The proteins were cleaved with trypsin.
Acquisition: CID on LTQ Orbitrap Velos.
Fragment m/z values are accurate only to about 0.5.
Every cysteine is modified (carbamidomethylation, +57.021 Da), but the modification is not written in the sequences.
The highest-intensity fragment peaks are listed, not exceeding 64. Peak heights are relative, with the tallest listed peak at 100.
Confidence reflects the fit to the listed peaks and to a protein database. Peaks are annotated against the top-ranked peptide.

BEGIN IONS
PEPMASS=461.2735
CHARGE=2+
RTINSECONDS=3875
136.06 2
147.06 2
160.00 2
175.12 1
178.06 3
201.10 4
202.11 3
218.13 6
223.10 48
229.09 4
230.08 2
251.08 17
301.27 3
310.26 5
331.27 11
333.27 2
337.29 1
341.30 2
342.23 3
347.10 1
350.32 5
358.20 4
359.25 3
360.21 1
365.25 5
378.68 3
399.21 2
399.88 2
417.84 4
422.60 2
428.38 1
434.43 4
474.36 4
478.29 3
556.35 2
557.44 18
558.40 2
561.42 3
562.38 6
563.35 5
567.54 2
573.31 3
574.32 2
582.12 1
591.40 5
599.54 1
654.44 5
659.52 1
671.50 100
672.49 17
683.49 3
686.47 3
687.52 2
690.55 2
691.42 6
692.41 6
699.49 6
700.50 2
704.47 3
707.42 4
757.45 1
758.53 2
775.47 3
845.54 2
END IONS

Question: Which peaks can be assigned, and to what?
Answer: y2 at 218.13, y3 at 331.27, y5 at 557.44, y6 at 671.50, y7^2 at 417.84, b2 at 251.08, b3 at 365.25, b4 at 478.29, b5 at 591.40, b6 at 704.47, b7 at 775.47, y2-NH3 at 201.10, y6-NH3 at 654.44, b5-H2O at 573.31, b6-H2O at 686.47, b7-NH3 at 758.53, a2 at 223.10, Imm-Y at 136.06, y5 M+1 at 558.40, y6 M+1 at 672.49

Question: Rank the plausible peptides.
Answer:
1. SYNLLLAK (near certain, 99%)